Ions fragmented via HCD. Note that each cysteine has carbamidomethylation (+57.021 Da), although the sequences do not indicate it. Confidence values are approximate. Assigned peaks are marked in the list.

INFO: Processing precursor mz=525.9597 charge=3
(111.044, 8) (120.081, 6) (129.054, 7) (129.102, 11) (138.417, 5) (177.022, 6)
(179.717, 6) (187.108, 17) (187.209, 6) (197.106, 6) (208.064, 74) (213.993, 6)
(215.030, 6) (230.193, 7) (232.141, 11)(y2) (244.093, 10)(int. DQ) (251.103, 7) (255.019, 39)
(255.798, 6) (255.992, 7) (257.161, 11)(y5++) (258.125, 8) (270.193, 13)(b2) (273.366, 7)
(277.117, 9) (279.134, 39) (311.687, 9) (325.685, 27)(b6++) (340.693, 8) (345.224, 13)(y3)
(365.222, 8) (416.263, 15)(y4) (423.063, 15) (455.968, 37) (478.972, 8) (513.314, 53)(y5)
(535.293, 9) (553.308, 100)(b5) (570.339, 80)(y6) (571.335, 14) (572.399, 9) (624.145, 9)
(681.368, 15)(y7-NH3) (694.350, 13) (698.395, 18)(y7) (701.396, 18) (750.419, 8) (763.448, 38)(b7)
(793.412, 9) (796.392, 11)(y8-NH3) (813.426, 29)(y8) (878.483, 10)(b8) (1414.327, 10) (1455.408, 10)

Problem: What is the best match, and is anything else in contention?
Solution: RIPEGPIDQGPAIGR
Certainty: 99%
Not ruled out: -

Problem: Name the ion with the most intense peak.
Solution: The ion observed at m/z 553.308 is b5. It represents the first 5 residues (RIPEG), charge 1+.

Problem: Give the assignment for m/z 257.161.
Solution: It is y5++ at m/z 257.161: the last 5 residues (PAIGR), charge 2+.

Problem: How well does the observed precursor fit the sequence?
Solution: theoretical_mz=525.9582; error=+2.8 ppm.